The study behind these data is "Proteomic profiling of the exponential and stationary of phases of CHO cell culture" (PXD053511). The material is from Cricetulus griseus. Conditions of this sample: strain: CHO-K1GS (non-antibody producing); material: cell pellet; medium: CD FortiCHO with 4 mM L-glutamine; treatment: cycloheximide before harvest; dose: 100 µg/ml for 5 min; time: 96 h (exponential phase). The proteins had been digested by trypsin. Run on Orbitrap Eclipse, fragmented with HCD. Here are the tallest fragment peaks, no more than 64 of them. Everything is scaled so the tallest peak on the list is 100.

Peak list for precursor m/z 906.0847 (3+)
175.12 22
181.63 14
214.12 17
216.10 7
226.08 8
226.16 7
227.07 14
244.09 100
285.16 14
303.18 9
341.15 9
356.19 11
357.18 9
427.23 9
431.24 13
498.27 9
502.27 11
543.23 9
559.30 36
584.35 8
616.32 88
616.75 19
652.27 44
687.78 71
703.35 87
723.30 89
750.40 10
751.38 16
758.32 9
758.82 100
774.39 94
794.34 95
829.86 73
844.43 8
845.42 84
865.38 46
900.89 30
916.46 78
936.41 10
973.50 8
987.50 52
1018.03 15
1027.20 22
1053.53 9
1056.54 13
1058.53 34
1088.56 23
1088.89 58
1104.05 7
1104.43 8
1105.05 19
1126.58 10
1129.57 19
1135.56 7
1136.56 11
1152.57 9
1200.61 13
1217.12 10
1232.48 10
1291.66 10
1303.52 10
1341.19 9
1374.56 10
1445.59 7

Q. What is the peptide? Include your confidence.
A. GPADMASQC[Carbamidomethyl]WGAAAAAAAAAAAASGGAQQR 95%

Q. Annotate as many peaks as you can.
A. [(175.12, "y1"), (214.12, "internal AAA"), (216.10, "internal ASG"), (285.16, "internal AAAA"), (303.18, "y2"), (341.15, "b4"), (431.24, "y3"), (502.27, "y4"), (543.23, "b6"), (559.30, "y5"), (616.32, "y6"), (703.35, "y7"), (758.32, "b8"), (774.39, "y8"), (845.42, "y9"), (916.46, "y10"), (987.50, "y11"), (1058.53, "y12"), (1104.43, "b10"), (1129.57, "y13"), (1200.61, "y14"), (1232.48, "b12"), (1303.52, "b13"), (1374.56, "b14"), (1445.59, "b15")]

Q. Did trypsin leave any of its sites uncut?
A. Zero missed sites.